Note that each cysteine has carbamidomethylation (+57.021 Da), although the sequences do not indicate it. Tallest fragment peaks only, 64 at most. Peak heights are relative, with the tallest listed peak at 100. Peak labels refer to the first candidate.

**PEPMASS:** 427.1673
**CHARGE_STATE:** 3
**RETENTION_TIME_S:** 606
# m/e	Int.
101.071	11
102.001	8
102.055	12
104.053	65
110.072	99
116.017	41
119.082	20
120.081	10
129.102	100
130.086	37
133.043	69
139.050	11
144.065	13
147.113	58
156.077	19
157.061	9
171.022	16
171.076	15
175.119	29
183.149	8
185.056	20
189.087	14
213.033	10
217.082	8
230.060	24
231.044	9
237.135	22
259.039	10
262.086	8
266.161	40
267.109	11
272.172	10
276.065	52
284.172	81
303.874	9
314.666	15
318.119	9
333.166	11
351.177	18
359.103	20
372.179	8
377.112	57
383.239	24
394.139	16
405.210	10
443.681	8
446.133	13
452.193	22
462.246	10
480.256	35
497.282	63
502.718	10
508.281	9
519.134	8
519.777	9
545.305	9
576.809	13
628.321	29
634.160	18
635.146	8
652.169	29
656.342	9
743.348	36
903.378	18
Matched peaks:
y1: 147.113
y2: 284.172
y3: 383.239
y4: 497.282
y5: 628.321
y5^2: 314.666
y6: 743.348
y6^2: 372.179
y7: 903.378
y7^2: 452.193
y8^2: 502.718
b2: 276.065
b3: 377.112
b5: 652.169
y1-H2O: 129.102
y1-NH3: 130.086
y2-H2O: 266.161
y4-NH3: 480.256
y7-NH3^2: 443.681
b3-H2O: 359.103
b4-H2O: 519.134
b5-H2O: 634.160
a1: 133.043
int. DT-CO: 189.087
int. DT: 217.082
int. VH: 237.135
int. TC: 262.086
int. NVH: 351.177
imm. M: 104.053
imm. H: 110.072
Best hit: CDTCDMNVHK, 99%
PTMs: only the fixed ones
Precursor error: +0.7 ppm
Matched intensity: 70%
Taxon: Homo sapiens
Observed mass: 1278.480 Da
Order taken from the database: C1-D2

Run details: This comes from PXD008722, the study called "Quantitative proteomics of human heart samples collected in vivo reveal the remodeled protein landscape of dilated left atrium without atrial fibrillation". The biological material was derived from Homo sapiens. The sample: material: right atrium biopsy; clinical group: mitral valve regurgitation; fraction: 7. Enzyme: trypsin. The mass spectrometer used was Q Exactive, with HCD as the fragmentation method.